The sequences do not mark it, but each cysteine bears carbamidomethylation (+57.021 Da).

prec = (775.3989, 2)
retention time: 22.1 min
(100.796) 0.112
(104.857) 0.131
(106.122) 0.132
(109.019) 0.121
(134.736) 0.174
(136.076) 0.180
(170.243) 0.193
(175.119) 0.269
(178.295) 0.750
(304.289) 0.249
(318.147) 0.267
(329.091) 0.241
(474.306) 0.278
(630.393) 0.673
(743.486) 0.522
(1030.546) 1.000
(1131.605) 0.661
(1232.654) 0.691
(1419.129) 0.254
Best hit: GLM[Oxidation]TTGDDIGVSVIR
Confidence: firm
Modified residues: oxidation on M3; Elemental formula: C64H112N18O24S; Observed mass: 1548.783 Da; Order not shown by the fragments: G1-M3, G6-D8, G10-V11, S12-I14
Interpreted peaks: {"y1": 175.119, "y4": 474.306, "y6": 630.393, "y7": 743.486, "y10": 1030.546, "y11": 1131.605, "y12": 1232.654, "b3": 318.147}

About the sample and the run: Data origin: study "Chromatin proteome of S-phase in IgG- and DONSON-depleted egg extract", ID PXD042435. The sample was sourced from Xenopus laevis. Conditions of this sample: material: egg extract replicating chromatin; fraction: band 04. The proteins were cleaved with trypsin. Note that the instrument was Orbitrap Fusion Lumos.